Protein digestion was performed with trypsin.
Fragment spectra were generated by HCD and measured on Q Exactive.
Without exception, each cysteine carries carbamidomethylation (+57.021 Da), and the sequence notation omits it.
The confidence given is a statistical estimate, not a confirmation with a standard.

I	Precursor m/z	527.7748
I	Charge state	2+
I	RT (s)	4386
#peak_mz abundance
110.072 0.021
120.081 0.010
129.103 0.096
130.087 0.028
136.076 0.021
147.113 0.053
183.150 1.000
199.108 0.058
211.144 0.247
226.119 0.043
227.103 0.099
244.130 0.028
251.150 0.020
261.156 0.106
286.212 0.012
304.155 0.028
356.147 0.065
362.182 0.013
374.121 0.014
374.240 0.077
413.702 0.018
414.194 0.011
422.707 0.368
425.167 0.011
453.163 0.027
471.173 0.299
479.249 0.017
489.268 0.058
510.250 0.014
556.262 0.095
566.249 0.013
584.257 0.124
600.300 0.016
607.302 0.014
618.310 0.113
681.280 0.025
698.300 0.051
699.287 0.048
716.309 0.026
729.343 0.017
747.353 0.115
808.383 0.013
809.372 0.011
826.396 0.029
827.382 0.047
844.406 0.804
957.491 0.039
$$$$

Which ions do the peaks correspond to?
129.103 y1-18 | 130.087 y1-17 | 147.113 y1 | 183.150 a2 | 199.108 int(PE-28) | 211.144 b2 | 227.103 int(PE) | 244.130 y2-17 | 261.156 y2 | 356.147 int(PEE) | 374.121 int(EED) | 374.240 y3 | 413.702 y7-18(2+) | 414.194 y7-17(2+) | 422.707 y7(2+) | 471.173 int(PEED) | 479.249 y8(2+) | 489.268 y4 | 584.257 int(PEEDI) | 600.300 y5-18 | 618.310 y5 | 698.300 int(PEEDIN) | 729.343 y6-18 | 747.353 y6 | 826.396 y7-18 | 827.382 y7-17 | 844.406 y7 | 957.491 y8

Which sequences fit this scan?
PLPEEDINK
Probability correct: 99%

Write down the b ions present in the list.
b2.

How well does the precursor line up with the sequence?
The calculated value is m/z 527.7744, and the resulting error is +0.8 ppm.

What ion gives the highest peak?
The peak at m/z 183.150 is a2: the first 2 residues (PL), charge 1+, minus CO.

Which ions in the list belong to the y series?
y1, y2, y3, y4, y5, y6, y7 and y8.